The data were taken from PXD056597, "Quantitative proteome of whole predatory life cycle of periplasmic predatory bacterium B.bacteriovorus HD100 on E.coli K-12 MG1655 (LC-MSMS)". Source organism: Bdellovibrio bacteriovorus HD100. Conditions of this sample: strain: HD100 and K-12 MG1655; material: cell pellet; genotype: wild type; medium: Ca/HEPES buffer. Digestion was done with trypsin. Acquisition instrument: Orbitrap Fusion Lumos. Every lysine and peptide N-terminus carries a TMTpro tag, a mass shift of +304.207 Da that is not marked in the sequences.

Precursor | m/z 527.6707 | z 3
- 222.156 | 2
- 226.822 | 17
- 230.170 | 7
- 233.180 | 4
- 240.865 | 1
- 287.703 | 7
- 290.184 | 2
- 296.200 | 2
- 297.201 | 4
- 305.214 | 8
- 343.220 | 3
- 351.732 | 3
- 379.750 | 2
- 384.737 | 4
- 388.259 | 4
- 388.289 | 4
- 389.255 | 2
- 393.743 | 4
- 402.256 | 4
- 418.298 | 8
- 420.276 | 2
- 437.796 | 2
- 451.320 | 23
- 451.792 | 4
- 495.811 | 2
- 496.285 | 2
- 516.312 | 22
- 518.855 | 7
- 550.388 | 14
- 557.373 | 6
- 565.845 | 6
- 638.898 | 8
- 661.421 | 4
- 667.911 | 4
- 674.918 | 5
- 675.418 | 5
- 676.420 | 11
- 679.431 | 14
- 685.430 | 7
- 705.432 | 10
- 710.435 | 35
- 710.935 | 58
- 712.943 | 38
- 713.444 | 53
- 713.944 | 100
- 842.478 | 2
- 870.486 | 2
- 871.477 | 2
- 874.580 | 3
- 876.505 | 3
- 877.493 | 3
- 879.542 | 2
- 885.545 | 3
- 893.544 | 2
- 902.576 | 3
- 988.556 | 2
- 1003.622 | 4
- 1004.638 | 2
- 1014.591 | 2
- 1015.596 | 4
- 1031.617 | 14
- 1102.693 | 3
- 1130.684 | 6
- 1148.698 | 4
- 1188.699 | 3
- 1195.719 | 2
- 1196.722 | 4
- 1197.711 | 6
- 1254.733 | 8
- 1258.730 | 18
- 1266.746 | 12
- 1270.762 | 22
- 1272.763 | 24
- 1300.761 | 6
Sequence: IRQTVEVK - 99%
Monoisotopic mass: 1579.9907 Da | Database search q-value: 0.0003 | Taxon: Bdellovibrio bacteriovorus | Neutral mass: 1579.990 Da | Stretches of unproven order: none
Annotated peaks: b2++ at 287.703; intact tag at 305.214; b3-NH3++ at 343.220; b3++ at 351.732; b4-NH3++ at 393.743; b4++ at 402.256; b1+ at 418.298; y1+ at 451.320; b5++ at 451.792; b6++ at 516.312; y2+ at 550.388; b2-NH3+ at 557.373; b7++ at 565.845; y3-H2O+ at 661.421; y3+ at 679.431; b3-NH3+ at 685.430; a5+ at 874.580; y5+ at 879.542; b5-NH3+ at 885.545; b5+ at 902.576; a6+ at 1003.622; b6-NH3+ at 1014.591; b6+ at 1031.617; a7+ at 1102.693; b7+ at 1130.684